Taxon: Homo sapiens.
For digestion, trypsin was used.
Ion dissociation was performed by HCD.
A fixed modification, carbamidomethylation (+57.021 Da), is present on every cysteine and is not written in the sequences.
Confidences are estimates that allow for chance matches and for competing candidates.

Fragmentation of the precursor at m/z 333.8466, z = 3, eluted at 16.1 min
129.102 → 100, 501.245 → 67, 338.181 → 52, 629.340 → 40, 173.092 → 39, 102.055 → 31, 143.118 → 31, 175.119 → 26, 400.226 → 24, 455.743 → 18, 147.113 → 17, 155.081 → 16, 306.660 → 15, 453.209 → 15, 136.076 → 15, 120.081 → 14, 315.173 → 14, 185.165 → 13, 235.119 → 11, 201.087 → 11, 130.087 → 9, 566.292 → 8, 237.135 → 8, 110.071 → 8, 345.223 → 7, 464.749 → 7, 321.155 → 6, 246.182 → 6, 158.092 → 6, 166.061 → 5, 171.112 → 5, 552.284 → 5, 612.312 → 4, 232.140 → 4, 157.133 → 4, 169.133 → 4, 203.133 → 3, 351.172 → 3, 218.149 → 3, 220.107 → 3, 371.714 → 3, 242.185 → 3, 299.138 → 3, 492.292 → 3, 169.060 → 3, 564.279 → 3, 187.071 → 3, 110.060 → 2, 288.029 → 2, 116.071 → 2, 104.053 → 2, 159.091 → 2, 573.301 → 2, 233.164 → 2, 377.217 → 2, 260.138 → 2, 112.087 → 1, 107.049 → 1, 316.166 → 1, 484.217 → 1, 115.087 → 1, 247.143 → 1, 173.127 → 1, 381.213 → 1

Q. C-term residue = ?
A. Arginine (R).

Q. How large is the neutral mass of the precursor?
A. 998.518 Da; that is (m/z − 1.00728) times 3.

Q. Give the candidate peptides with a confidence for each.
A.
1. AEGLKYYR	very strong, 99%

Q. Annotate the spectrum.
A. 501.245 = y3; 338.181 = y2; 629.340 = y4; 173.092 = a2; 102.055 = imm. E; 143.118 = int(GL-CO); 175.119 = y1; 400.226 = y6^2; 455.743 = y7-H2O^2; 306.660 = y4-NH3^2; 136.076 = imm. Y; 315.173 = y4^2; 201.087 = b2; 464.749 = y7^2; 321.155 = y2-NH3; 158.092 = y1-NH3; 171.112 = int(GL); 612.312 = y4-NH3; 371.714 = y5^2; 242.185 = int(LK); 169.060 = int(EG-H2O); 187.071 = int(EG); 112.087 = imm. R-NH3; 484.217 = y3-NH3

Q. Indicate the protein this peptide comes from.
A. Pyruvate dehydrogenase E1 component subunit alpha, testis-specific form, mitochondrial (PDHA2, P29803), residues 57 to 64.

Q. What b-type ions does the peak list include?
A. b2.

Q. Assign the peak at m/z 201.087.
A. The ion b2 accounts for m/z 201.087: the first 2 residues (AE), charge 1+.